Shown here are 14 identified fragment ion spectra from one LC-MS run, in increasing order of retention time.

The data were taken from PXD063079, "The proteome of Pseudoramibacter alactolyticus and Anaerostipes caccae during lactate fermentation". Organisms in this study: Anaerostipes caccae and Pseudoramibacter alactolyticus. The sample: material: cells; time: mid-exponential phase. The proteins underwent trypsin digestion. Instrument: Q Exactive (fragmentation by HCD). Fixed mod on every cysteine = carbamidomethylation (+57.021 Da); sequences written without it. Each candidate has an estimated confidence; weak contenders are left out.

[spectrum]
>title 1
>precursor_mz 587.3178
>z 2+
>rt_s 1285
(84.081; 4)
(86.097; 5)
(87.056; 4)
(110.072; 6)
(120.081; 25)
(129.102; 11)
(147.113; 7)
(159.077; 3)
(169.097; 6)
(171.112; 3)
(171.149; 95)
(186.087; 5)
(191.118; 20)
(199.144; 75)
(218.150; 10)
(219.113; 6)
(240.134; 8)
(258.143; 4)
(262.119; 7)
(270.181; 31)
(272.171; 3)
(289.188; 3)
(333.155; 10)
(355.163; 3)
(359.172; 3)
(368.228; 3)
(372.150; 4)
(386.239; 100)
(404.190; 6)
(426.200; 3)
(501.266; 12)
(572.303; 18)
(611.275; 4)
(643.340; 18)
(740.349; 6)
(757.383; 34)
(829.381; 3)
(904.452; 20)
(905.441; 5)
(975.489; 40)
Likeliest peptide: VVAFNAADPAAK 99%
Theoretical neutral mass: 1172.6190 Da; Protein: Alcohol dehydrogenase, iron-dependent (HMP0721_2053, E6MJ68); Protein positions: 297-308; Stretches of unproven order: none
Fragment assignments: {"imm. K-NH3": 84.081, "imm. N": 87.056, "imm. F": 120.081, "y1-H2O": 129.102, "y1": 147.113, "int. PA": 169.097, "int. VA": 171.112, "a2": 171.149, "int. NA": 186.087, "int. AF-CO": 191.118, "b2": 199.144, "y2": 218.150, "int. AF": 219.113, "int. PAA": 240.134, "int. FN": 262.119, "b3": 270.181, "y3": 289.188, "int. AFN": 333.155, "int. AADP": 355.163, "y4-H2O": 368.228, "int. NAAD": 372.150, "y4": 386.239, "int. AFNA": 404.190, "y5": 501.266, "y6": 572.303, "y7": 643.340, "y8-NH3": 740.349, "y8": 757.383, "y9": 904.452, "y10": 975.489}

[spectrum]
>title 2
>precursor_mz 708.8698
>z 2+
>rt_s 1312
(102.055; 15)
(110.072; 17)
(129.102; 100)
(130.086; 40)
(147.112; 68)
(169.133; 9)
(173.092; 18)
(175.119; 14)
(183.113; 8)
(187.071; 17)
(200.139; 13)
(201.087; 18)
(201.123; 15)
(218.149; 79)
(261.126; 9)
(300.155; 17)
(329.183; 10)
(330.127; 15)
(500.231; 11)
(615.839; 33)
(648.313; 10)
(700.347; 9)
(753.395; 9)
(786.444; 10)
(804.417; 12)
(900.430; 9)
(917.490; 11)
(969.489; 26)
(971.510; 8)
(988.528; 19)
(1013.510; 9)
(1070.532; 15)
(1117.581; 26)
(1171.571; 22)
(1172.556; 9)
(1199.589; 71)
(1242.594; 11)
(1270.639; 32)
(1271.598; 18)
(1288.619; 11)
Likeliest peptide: ADLEALRAETEAK 99%
Theoretical neutral mass: 1415.7256 Da; Protein: Putative cell envelope integrity inner membrane protein TolA (HMP0721_1719, E6MI14); Protein positions: 163-175; Stretches of unproven order: A1-D2, A8-E9
Fragment assignments: {"imm. E": 102.055, "y1-H2O": 129.102, "y1-NH3": 130.086, "y1": 147.112, "int. EA-CO": 173.092, "b2": 187.071, "y2-H2O": 200.139, "int. EA": 201.087, "y2-NH3": 201.123, "y2": 218.149, "b3": 300.155, "y3-H2O": 329.183, "b5": 500.231, "y11(2+)": 615.839, "y6": 648.313, "precursor-NH3(2+)": 700.347, "y7": 804.417, "y8": 917.490, "b9": 969.489, "y9-NH3": 971.510, "y9": 988.528, "b10": 1070.532, "y10": 1117.581, "b11": 1199.589, "b12": 1270.639}

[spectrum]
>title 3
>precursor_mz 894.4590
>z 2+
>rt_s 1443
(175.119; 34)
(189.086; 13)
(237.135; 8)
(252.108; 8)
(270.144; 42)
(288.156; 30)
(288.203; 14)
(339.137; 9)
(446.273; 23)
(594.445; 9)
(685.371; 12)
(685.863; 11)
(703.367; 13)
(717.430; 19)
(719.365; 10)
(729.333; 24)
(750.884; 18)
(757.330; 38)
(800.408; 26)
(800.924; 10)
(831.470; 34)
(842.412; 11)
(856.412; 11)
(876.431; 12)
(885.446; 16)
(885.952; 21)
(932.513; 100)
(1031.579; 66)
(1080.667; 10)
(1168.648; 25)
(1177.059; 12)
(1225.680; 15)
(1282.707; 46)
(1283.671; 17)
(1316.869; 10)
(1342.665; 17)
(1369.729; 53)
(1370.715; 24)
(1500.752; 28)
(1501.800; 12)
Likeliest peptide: STVMSGGHVTNSAISLAR 99%
Theoretical neutral mass: 1786.8996 Da; Protein: Glycerol dehydrogenase (HMP0721_1095, E6MGG2); Protein positions: 187-204; Stretches of unproven order: S1-T2, S12-I14, S15-A17
Fragment assignments: {"y1": 175.119, "b2": 189.086, "int. HV": 237.135, "int. GGH": 252.108, "b3-H2O": 270.144, "b3": 288.156, "y4": 446.273, "y14(2+)": 685.371, "y7": 717.430, "a8": 729.333, "y15(2+)": 750.884, "b8": 757.330, "y16(2+)": 800.408, "y8": 831.470, "y17-NH3(2+)": 842.412, "b9": 856.412, "precursor-H2O(2+)": 885.446, "precursor-NH3(2+)": 885.952, "y9": 932.513, "y10": 1031.579, "y11": 1168.648, "y12": 1225.680, "y13": 1282.707, "b14": 1342.665, "y14": 1369.729, "y15": 1500.752}

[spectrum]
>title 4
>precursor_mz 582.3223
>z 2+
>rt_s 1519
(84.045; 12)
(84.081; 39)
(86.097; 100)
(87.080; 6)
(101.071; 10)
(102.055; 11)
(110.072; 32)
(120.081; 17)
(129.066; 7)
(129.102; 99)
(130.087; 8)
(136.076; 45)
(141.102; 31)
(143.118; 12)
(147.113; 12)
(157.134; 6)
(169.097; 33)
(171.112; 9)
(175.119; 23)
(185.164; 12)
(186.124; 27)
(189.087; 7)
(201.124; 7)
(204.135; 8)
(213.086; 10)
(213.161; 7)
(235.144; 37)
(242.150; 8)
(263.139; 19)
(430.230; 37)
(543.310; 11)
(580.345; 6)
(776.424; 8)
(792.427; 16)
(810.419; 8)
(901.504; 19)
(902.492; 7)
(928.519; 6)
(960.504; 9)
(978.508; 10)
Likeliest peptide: VYASSILPEGK 99%
Theoretical neutral mass: 1162.6234 Da; Protein: Meso-diaminopimelate D-dehydrogenase (HMP0721_2253, E6MJR8); Protein positions: 133-143; Stretches of unproven order: V1-Y2, A3-I6, P8-E9
Fragment assignments: {"imm. E-H2O": 84.045, "imm. K-NH3": 84.081, "imm. L/I": 86.097, "imm. E": 102.055, "y1-H2O": 129.102, "y1-NH3": 130.087, "imm. Y": 136.076, "y1": 147.113, "y2-H2O": 186.124, "y2": 204.135, "a2": 235.144, "b2": 263.139, "y4": 430.230, "y5": 543.310, "y9": 901.504, "b9": 960.504}

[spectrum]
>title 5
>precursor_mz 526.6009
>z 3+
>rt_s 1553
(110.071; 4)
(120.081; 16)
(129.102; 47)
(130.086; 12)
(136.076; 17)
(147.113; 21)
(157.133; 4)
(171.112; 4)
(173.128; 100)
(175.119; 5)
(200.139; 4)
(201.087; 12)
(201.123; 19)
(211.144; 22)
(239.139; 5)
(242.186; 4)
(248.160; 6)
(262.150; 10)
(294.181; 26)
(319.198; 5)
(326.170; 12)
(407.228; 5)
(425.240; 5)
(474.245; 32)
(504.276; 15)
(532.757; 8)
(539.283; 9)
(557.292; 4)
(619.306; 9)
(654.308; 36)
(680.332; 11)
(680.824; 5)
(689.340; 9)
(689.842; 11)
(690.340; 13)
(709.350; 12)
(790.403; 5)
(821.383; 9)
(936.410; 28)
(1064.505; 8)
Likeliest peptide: SIEALKDMADGQATK 99%
Theoretical neutral mass: 1576.7767 Da; Protein: SPFH/Band 7/PHB domain protein (HMP0721_1472, E6MHI7); Protein positions: 255-269; Stretches of unproven order: S1-I2, E3-L5, G11-Q12
Fragment assignments: {"y1-H2O": 129.102, "y1-NH3": 130.086, "y1": 147.113, "a2": 173.128, "int. EA": 201.087, "b2": 201.123, "int. LK": 242.186, "y2": 248.160, "y3": 319.198, "y5": 504.276, "y10(2+)": 532.757, "y6": 619.306, "y13-H2O(2+)": 680.332, "y13-NH3(2+)": 680.824, "y13(2+)": 689.340, "y13(2+) 13C": 689.842, "y7": 690.340, "y8": 821.383, "y9": 936.410, "y10": 1064.505}

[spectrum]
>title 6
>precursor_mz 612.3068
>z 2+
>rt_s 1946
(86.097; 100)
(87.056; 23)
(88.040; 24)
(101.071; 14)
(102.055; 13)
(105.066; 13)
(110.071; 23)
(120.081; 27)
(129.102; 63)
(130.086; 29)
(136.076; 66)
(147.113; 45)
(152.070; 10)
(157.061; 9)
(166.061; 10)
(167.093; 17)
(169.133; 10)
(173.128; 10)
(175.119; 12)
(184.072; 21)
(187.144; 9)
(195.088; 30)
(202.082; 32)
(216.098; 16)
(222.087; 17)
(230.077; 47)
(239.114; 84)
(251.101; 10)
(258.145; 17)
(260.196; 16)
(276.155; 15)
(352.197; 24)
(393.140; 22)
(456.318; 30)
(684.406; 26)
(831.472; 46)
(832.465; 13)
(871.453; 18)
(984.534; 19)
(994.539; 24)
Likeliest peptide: NDYFNNPVLK 99%
Theoretical neutral mass: 1222.5982 Da; Protein: Oxidoreductase, aldo/keto reductase family protein (HMP0721_2384, E6MK48); Protein positions: 190-199; Stretches of unproven order: N1-D2, P7-V8
Fragment assignments: {"imm. L/I": 86.097, "a1": 87.056, "imm. D": 88.040, "imm. F": 120.081, "y1-H2O": 129.102, "y1-NH3": 130.086, "imm. Y": 136.076, "y1": 147.113, "a2": 202.082, "b2": 230.077, "y2": 260.196, "b3": 393.140, "y4": 456.318, "y6": 684.406, "y7": 831.472, "y8": 994.539}

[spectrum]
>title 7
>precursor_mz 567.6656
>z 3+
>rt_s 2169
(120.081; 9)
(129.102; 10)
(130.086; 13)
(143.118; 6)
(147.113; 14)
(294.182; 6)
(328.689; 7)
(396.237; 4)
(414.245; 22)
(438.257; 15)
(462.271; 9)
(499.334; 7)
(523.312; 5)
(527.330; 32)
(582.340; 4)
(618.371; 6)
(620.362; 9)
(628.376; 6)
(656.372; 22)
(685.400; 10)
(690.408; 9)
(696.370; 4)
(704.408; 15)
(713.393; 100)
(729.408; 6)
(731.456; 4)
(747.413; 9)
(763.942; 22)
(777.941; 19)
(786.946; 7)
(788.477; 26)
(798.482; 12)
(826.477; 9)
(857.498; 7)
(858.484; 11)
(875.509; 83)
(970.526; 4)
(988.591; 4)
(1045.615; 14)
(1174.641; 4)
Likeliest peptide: RGVTLEGISGLRPAFK 99%
Theoretical neutral mass: 1699.9733 Da; Protein: Acetyl-CoA acetyltransferase (HMP0721_1667, E6MHW2); Protein positions: 227-242; Stretches of unproven order: R1-T4, P13-A14
Fragment assignments: {"imm. F": 120.081, "y1-H2O": 129.102, "y1-NH3": 130.086, "y1": 147.113, "y2": 294.182, "b6(2+)": 328.689, "b4-H2O": 396.237, "b4": 414.245, "y8(2+)": 438.257, "y4": 462.271, "a5": 499.334, "y10(2+)": 523.312, "b5": 527.330, "y5": 618.371, "b12(2+)": 620.362, "a6": 628.376, "b6": 656.372, "a7": 685.400, "b7-NH3": 696.370, "b14(2+)": 704.408, "b7": 713.393, "y6": 731.456, "y15-H2O(2+)": 763.942, "b15(2+)": 777.941, "y7": 788.477, "a8": 798.482, "b8": 826.477, "y8-H2O": 857.498, "y8-NH3": 858.484, "y8": 875.509, "b10": 970.526, "y9": 988.591, "y10": 1045.615}

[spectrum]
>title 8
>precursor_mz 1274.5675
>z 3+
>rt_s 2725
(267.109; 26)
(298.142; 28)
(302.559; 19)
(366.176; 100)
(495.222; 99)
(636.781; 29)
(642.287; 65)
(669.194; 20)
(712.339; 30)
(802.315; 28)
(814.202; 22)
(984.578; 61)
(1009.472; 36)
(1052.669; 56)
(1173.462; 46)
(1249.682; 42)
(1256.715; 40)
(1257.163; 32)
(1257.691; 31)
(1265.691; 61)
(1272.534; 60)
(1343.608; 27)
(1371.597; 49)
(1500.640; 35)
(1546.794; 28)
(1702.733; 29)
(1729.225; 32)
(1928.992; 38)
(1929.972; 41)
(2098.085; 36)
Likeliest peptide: DIHEFCEQNVVEQAKEYDKTGEFPAEM(+15.99)YEAAK 90%
Theoretical neutral mass: 3820.6873 Da; Protein: Acyl-CoA dehydrogenase, C-terminal domain protein (HMP0721_1528, E6MHP3); Protein positions: 15-46; Stretches of unproven order: D1-H3, E7-N9, Q13-K32
Fragment assignments: {"int. HE": 267.109, "b3": 366.176, "b4": 495.222, "b5": 642.287, "b6": 802.315, "b9": 1173.462, "b10": 1272.534, "a11": 1343.608, "b11": 1371.597, "b12": 1500.640}

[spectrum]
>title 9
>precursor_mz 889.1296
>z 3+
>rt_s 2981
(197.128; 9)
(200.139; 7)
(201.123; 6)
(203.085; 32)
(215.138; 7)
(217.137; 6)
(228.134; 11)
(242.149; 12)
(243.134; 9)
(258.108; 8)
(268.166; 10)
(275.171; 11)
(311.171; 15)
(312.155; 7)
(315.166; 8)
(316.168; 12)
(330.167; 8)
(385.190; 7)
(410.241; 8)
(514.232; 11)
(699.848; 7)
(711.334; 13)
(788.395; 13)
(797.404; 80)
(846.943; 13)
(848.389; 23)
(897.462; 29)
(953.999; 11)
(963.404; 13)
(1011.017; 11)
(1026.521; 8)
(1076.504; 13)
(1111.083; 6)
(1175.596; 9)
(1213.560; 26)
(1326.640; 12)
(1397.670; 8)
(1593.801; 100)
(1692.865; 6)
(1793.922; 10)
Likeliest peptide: AMIESLNITVPVALHLDHGSYEGAK 99%
Theoretical neutral mass: 2664.3581 Da; Protein: Fructose-1,6-bisphosphate aldolase, class II (fba, E6MI11); Protein positions: 73-97; Stretches of unproven order: A1-M2, S5-L6, P11-V12, G19-E22, G23-K25
Fragment assignments: {"int. VP": 197.128, "y2-H2O": 200.139, "y2-NH3": 201.123, "b2": 203.085, "int. IT": 215.138, "int. LN": 228.134, "int. IE": 243.134, "int. EGA": 258.108, "int. PVA": 268.166, "y3": 275.171, "int. IES-H2O": 312.155, "int. SLN": 315.166, "b3": 316.168, "int. IES": 330.167, "b5-H2O": 514.232, "y7": 711.334, "y15-H2O(2+)": 788.395, "y15(2+)": 797.404, "y16(2+)": 846.943, "y8": 848.389, "y17(2+)": 897.462, "y18(2+)": 953.999, "y9": 963.404, "y19(2+)": 1011.017, "y10": 1076.504, "y21(2+)": 1111.083, "y22(2+)": 1175.596, "y11": 1213.560, "y12": 1326.640, "y13": 1397.670, "y15": 1593.801, "y16": 1692.865, "y17": 1793.922}

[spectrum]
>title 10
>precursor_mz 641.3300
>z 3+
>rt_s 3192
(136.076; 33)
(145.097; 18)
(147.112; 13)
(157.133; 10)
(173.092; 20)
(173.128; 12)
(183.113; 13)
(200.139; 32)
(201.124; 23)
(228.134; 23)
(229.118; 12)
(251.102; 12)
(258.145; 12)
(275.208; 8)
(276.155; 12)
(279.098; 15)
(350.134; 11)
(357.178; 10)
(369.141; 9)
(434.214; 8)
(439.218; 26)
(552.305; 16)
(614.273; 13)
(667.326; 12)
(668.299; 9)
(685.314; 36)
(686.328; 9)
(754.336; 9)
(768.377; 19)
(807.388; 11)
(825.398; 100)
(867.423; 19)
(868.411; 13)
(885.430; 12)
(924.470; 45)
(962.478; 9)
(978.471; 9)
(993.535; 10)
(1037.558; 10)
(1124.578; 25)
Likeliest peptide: NLEEQAISLVGTDIYEK 99%
Theoretical neutral mass: 1920.9680 Da; Stretches of unproven order: N1-L2, E4-Q5
Fragment assignments: {"imm. Y": 136.076, "y1": 147.112, "int. IS-CO": 173.128, "int. IS-H2O": 183.113, "a2": 200.139, "int. IS": 201.124, "b2": 228.134, "int. DI": 229.118, "y2-H2O": 258.145, "y2": 276.155, "b3": 357.178, "y3": 439.218, "y4": 552.305, "b5": 614.273, "y5": 667.326, "b6-NH3": 668.299, "b6": 685.314, "y6": 768.377, "y7-H2O": 807.388, "y7": 825.398, "b8-H2O": 867.423, "b8-NH3": 868.411, "b8": 885.430, "y8": 924.470, "y9": 1037.558, "y10": 1124.578}

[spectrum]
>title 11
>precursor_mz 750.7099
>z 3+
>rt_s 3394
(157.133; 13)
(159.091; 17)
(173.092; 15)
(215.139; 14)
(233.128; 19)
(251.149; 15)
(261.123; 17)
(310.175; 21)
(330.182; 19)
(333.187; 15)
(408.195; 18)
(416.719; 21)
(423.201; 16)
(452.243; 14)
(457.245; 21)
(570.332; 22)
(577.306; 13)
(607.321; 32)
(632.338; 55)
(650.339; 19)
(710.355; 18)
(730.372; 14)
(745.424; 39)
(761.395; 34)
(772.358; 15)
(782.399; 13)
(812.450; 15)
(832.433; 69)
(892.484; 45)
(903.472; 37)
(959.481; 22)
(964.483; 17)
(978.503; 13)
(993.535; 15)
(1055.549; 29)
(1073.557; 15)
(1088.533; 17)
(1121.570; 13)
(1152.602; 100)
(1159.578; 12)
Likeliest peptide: AIGHLDPGAASTAEM(+15.99)LEIFYK 99%
Theoretical neutral mass: 2249.1038 Da; Protein: phosphoenolpyruvate--glycerone phosphotransferase (dhaL, E6MG44); Protein positions: 191-211; Stretches of unproven order: A1-D6, P7-G8, S11-T12, L16-E17, Y20-K21
Fragment assignments: {"a2": 157.133, "y2": 310.175, "b9(2+)": 416.719, "int. GHLD": 423.201, "b10(2+)": 452.243, "y3": 457.245, "y4": 570.332, "b6": 607.321, "b8": 761.395, "y6": 812.450, "b9": 832.433, "b10": 903.472, "y7": 959.481, "b12-H2O": 1073.557, "y8": 1088.533, "y9": 1159.578}

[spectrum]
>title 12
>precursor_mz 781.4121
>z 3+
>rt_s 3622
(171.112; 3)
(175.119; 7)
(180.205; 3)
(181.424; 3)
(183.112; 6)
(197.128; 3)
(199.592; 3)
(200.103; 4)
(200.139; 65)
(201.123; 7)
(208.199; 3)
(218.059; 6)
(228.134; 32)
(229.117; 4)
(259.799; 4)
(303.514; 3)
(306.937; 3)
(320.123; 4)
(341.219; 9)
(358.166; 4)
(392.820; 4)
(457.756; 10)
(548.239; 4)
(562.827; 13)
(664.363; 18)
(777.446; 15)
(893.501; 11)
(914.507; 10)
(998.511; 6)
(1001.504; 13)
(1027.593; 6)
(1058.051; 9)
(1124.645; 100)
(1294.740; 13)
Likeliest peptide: NIIGCLDDFGIPLHLSTTVTR 90%
Theoretical neutral mass: 2341.2100 Da; Protein: Pyridine nucleotide-disulfide oxidoreductase (HMP0721_0983, E6MG50); Protein positions: 199-219; Stretches of unproven order: N1-I2, G4-F9, G10-I11, S16-T20
Fragment assignments: {"int. IG": 171.112, "y1": 175.119, "int. LS-H2O": 183.112, "a2": 200.139, "int. LS": 201.123, "int. GC": 218.059, "b2": 228.134, "int. LD": 229.117, "int. DFG": 320.123, "b3": 341.219, "y8(2+)": 457.756, "y10(2+)": 562.827, "y6": 664.363, "y7": 777.446, "y8": 914.507, "y18(2+)": 1001.504, "y9": 1027.593, "y19(2+)": 1058.051, "y10": 1124.645, "y12": 1294.740}

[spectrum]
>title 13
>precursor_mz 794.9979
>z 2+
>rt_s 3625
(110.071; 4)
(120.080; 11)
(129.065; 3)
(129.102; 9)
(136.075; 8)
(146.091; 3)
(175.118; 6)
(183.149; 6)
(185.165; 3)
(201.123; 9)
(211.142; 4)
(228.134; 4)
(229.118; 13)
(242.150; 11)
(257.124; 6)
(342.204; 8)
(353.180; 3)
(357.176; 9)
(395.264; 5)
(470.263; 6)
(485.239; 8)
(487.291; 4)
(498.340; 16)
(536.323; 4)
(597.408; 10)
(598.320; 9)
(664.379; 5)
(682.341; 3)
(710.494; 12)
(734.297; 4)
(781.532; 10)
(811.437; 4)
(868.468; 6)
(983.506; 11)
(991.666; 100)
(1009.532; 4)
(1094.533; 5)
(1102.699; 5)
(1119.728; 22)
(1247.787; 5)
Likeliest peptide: IDLQQPLAIVPILR 90%
Theoretical neutral mass: 1587.9712 Da; Protein: Uracil phosphoribosyltransferase (upp, E6MGQ7); Protein positions: 84-97; Stretches of unproven order: I1-D2, P6-L7, P11-L13
Fragment assignments: {"y1": 175.118, "a2": 201.123, "b2": 229.118, "int. LQ": 242.150, "int. QQ": 257.124, "b3": 342.204, "int. DLQ": 357.176, "int. PLAI": 395.264, "b4": 470.263, "int. DLQQ": 485.239, "y4": 498.340, "y5": 597.408, "b5": 598.320, "y6": 710.494, "y7": 781.532, "y9": 991.666, "y10-NH3": 1102.699, "y10": 1119.728, "y11": 1247.787}

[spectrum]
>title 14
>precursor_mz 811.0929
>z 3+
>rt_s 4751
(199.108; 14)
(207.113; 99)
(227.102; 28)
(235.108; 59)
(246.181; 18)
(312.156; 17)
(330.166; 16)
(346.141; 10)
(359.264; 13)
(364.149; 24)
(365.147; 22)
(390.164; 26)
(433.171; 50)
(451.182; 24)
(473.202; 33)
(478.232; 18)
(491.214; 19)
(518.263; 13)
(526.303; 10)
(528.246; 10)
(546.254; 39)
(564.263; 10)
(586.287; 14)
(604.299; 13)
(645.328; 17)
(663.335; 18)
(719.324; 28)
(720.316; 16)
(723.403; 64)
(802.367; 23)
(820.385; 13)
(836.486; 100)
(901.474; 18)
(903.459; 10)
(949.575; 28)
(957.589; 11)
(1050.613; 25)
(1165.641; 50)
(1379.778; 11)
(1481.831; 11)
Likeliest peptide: SFESIVPEYTIDTILSNYIVK 99%
Theoretical neutral mass: 2430.2570 Da; Protein: ATP-dependent zinc metalloprotease FtsH (ftsH, E6MGL6); Protein positions: 68-88; Stretches of unproven order: S1-F2, P7-Y9, T10-I11, S16-Y18, V20-K21
Fragment assignments: {"int. PE-CO": 199.108, "a2": 207.113, "int. PE": 227.102, "b2": 235.108, "y2": 246.181, "int. ESI-H2O": 312.156, "int. ESI": 330.166, "b3-H2O": 346.141, "y3": 359.264, "b3": 364.149, "int. SNY": 365.147, "int. PEY": 390.164, "b4-H2O": 433.171, "b4": 451.182, "int. LSNY": 478.232, "int. PEYT": 491.214, "b5-H2O": 546.254, "b5": 564.263, "int. PEYTI": 604.299, "b6-H2O": 645.328, "b6": 663.335, "int. PEYTID": 719.324, "y6": 723.403, "y7": 836.486, "y8": 949.575, "y9": 1050.613, "y10": 1165.641, "y12": 1379.778}